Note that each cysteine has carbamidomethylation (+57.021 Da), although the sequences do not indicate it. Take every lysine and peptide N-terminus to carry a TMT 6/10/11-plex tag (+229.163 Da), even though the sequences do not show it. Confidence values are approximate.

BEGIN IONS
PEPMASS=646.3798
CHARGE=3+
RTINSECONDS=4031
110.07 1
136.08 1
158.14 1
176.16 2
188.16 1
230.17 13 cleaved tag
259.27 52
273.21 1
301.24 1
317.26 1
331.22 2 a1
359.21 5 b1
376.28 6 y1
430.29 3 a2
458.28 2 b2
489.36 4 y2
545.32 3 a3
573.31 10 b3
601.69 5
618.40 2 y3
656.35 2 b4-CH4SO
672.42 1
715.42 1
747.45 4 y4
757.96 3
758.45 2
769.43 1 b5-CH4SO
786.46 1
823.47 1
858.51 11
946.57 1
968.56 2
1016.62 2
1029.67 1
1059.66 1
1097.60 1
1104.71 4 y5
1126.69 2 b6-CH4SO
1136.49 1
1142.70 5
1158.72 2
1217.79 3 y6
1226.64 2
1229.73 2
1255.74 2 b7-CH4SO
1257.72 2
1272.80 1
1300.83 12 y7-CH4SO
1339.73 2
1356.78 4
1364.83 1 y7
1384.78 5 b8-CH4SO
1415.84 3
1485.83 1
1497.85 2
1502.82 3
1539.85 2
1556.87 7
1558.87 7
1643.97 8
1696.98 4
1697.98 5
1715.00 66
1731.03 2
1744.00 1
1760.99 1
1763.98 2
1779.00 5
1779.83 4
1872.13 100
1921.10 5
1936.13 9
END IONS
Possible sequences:
  EVDM(ox)LKEELK	good
PTMs: oxidation on M4
Precursor mass error: +0.8 ppm
Cleavages seen: 9 of 9
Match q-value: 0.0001
Protein match: DNA-directed RNA polymerase subunit beta' (rpoC, P37871)
Residues: 187-196
Organism: Bacillus subtilis
Measured neutral mass: 1936.118 Da

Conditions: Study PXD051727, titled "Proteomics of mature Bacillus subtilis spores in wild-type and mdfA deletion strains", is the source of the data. The sample was sourced from Bacillus subtilis PY79. Experimental condition: strain: PY79; material: mature spores; extract: high pH reversed-phase peptide fraction; fraction: 3. The proteins had been digested by trypsin. Instrument of acquisition: Orbitrap Fusion.